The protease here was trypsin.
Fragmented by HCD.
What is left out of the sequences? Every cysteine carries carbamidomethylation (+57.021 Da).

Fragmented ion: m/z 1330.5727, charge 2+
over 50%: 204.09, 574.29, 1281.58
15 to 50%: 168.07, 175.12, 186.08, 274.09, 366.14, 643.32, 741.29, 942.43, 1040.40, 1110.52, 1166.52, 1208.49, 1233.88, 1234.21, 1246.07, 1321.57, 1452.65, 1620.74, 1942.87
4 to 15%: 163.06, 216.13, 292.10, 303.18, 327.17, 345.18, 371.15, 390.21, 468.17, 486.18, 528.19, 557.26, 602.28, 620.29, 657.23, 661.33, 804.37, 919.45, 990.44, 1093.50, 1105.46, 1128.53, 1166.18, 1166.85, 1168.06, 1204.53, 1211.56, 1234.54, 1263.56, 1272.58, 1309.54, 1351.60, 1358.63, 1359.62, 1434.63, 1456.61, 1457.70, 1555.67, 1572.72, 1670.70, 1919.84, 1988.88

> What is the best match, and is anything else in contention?
SKETSSPGTDDVFTPAPSDS[+79.9663]PSSQR
Probability: 98%

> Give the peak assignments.
m/z 175.12: y_1
m/z 303.18: y_2
m/z 390.21: y_3
m/z 574.29: y_5
m/z 741.29: y_6
m/z 1040.40: y_9
m/z 1208.49: y_11
m/z 1309.54: y_12
m/z 1456.61: y_13
m/z 1555.67: y_14
m/z 1670.70: y_15
m/z 216.13: b_2
m/z 345.18: b_3
m/z 620.29: b_6
m/z 990.44: b_10
m/z 1105.46: b_11
m/z 1204.53: b_12
m/z 1351.60: b_13
m/z 1452.65: b_14
m/z 1620.74: b_16
m/z 1919.84: b_19
m/z 643.32: y_6-H3PO4
m/z 942.43: y_9-H3PO4
m/z 1110.52: y_11-H3PO4
m/z 1211.56: y_12-H3PO4
m/z 1358.63: y_13-H3PO4
m/z 1457.70: y_14-H3PO4
m/z 1572.72: y_15-H3PO4
m/z 1942.87: y_19-H3PO4
m/z 327.17: b_3-H2O
m/z 602.28: b_6-H2O
m/z 1434.63: b_14-H2O
m/z 1988.88: b_20-H3PO4
m/z 1281.58: precursor-H3PO4(2+)
m/z 1321.57: precursor-H2O(2+)
m/z 371.15: int(PGTD)
m/z 486.18: int(PGTDD)

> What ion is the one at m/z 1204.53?
m/z 1204.53, ion b_12, the first 12 residues (SKETSSPGTDDV), charge 1+.

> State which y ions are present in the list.
y1, y2, y3, y5, y6, y9, y11, y12, y13, y14 and y15.